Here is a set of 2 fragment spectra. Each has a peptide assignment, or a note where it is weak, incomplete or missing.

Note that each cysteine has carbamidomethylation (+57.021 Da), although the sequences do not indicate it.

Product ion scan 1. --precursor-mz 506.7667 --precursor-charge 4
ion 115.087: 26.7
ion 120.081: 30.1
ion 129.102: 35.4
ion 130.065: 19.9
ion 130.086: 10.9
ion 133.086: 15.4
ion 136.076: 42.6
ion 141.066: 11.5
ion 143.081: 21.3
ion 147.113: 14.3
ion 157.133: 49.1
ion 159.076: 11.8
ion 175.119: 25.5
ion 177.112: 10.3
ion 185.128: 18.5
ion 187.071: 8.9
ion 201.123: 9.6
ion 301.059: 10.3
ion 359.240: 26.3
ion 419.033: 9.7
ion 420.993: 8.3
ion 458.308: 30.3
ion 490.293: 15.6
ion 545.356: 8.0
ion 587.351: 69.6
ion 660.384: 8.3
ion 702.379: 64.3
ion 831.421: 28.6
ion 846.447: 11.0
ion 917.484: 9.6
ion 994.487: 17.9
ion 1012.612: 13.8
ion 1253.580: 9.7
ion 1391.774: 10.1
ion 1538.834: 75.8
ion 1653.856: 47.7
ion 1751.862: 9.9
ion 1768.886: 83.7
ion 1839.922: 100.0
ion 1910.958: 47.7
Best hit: LAADDFRLKYEN[Deamidated]EVALR - very high
Elemental formula: C90H142N24O29
Calculated mass: 2023.0375 Da
Observed mass: 2023.038 Da
Peak identities: 1839.922: y15+, 1768.886: y14+, 1538.834: y12+, 587.351: y5+, 702.379: y6+, 157.133: a2+, 1653.856: y13+, 1910.958: y16+, 136.076: imm Y, 458.308: y4+, 120.081: imm F, 831.421: y7+, 115.087: int AA-CO, 359.240: y3+, 175.119: y1+, 143.081: int AA, 185.128: b2+, 994.487: y8+, 159.076: int AD-CO, 1391.774: y11+, 1751.862: y14-NH3+, 187.071: int AD, 545.356: int FRLK

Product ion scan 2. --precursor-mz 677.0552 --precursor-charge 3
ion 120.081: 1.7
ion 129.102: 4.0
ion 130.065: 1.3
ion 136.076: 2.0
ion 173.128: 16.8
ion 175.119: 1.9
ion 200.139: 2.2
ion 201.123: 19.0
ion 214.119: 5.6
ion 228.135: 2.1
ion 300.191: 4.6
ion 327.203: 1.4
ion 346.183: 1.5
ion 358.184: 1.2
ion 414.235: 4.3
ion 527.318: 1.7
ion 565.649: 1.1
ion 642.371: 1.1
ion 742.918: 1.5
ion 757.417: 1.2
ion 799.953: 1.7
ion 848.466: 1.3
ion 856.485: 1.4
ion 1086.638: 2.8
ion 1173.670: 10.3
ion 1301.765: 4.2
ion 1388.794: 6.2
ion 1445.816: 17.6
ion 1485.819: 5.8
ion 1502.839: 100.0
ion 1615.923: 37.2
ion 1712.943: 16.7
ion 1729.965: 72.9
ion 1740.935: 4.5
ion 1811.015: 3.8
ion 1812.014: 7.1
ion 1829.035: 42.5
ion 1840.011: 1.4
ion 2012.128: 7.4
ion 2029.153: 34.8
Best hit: SLVNLGGSKSISISVAR[Methyl]GGGR - moderate
Observed mass: 2028.144 Da
Peak identities: 1502.839: y16+, 1729.965: y18+, 1829.035: y19+, 1615.923: y17+, 2029.153: parent+, 201.123: b2+, 1445.816: y15+, 173.128: a2+, 1712.943: y18-NH3+, 1173.670: y12+, 1812.014: y19-NH3+, 1388.794: y14+, 1485.819: y16-NH3+, 214.119: int VN, 300.191: b3+, 414.235: b4+, 1301.765: y13+, 1811.015: y19-H2O+, 1086.638: y11+, 200.139: int NL-CO, 228.135: int NL, 175.119: y1+, 799.953: y17-NH3++, 527.318: b5+, 742.918: y16-H2O++, 346.183: y4+, 856.485: b9+, 327.203: int LVN

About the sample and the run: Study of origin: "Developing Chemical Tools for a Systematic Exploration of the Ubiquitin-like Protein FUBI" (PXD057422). This one is from Homo sapiens. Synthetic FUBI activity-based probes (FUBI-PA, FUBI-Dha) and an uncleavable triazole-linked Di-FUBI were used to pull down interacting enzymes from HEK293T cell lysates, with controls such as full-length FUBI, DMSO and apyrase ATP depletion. Digested with trypsin. Analysis was carried out on Orbitrap Exploris 480. Charge deconvolution was applied to those fragments whose charge was readable.